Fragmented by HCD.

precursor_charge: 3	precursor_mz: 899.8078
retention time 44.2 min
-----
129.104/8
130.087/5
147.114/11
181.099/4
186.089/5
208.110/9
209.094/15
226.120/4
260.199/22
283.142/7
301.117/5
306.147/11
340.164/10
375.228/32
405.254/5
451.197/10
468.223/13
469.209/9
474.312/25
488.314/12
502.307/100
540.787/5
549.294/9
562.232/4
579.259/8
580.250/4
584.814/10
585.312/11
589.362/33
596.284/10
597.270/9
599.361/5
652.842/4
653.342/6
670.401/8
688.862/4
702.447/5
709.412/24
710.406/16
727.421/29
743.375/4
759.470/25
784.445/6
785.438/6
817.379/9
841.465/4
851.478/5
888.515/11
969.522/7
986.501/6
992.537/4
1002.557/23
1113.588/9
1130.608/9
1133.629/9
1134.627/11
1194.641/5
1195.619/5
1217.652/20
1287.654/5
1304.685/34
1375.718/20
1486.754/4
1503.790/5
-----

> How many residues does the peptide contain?
A total of 26 residues.

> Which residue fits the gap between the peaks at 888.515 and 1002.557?
It works out to 114.042, which fits asparagine (N) (residue mass 114.043).

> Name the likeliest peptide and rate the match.
QPPPPPIPANGQQASSQNEGLTIDLK
Match confidence: almost certain

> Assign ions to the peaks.
int. PPPPI 502.307, y_12 1304.685, y_5 589.362, y_3 375.228, b_7 727.421, y_7 759.470, b_7-H2O 709.412, y_9 1002.557, y_2 260.199, y_13 1375.718, y_11 1217.652, b_2-NH3 209.094, int. PANGQ 468.223, y_4 488.314, y_1 147.114, y_8 888.515, b_3-NH3 306.147, int. PANG 340.164, int. PANGQQ 596.284, y_10 1130.608, b_2-H2O 208.110, y_10-NH3 1113.588, y_1-H2O 129.104, int. PAN 283.142, y_12^2 isotope 653.342, int. PPPPPI 599.361, y_12-NH3 1287.654, int. PPPI 405.254, b_12 1194.641, y_1-NH3 130.087, y_14 1503.790, y_6 702.447, int. NEG 301.117, int. AN 186.089, y_14-NH3 1486.754, y_12^2 652.842, b_2 226.120, b_10-NH3 992.537

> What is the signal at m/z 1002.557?
At m/z 1002.557 the ion is y_9, which denotes the last 9 residues (NEGLTIDLK), charge 1+.

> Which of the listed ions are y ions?
y1, y2, y3, y4, y5, y6, y7, y8, y9, y10, y11, y12, y13 and y14.